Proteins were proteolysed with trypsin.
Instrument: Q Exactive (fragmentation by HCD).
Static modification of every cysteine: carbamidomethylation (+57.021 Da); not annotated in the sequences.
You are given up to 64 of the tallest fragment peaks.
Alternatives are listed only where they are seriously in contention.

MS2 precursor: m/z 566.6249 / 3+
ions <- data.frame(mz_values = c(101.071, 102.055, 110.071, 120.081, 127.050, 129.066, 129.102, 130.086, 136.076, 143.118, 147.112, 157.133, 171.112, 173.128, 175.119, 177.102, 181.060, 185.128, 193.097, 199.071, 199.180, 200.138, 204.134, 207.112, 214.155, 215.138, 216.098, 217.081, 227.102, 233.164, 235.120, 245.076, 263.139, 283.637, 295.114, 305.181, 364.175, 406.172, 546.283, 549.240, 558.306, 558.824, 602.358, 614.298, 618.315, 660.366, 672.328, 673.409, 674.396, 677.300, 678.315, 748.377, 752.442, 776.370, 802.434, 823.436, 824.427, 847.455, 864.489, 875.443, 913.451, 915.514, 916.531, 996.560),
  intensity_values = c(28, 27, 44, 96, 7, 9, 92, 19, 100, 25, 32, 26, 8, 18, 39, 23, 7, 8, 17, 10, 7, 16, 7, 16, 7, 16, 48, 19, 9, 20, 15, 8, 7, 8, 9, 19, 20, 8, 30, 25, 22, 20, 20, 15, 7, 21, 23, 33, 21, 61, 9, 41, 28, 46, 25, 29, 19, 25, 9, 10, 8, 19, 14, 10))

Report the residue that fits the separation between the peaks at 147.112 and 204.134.
The gap amounts to 57.022; the matching residue is glycine (G) at residue mass 57.021.

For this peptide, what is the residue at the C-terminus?
Lysine (K).

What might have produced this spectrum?
YRNDQVVYNQLTGK, probability 99%

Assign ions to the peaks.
{"101.071": "Q immonium", "129.102": "y1-H2O", "130.086": "y1-NH3", "136.076": "Y immonium", "147.112": "y1", "204.134": "y2", "305.181": "y3", "406.172": "internal-YNQ", "549.240": "b4", "660.366": "y6", "677.300": "b5", "748.377": "a6", "776.370": "b6", "823.436": "y7", "875.443": "b7"}

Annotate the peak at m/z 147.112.
Peak at m/z 147.112, assigned y1: the last residue (K), charge 1+.

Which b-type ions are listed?
b4, b5, b6 and b7.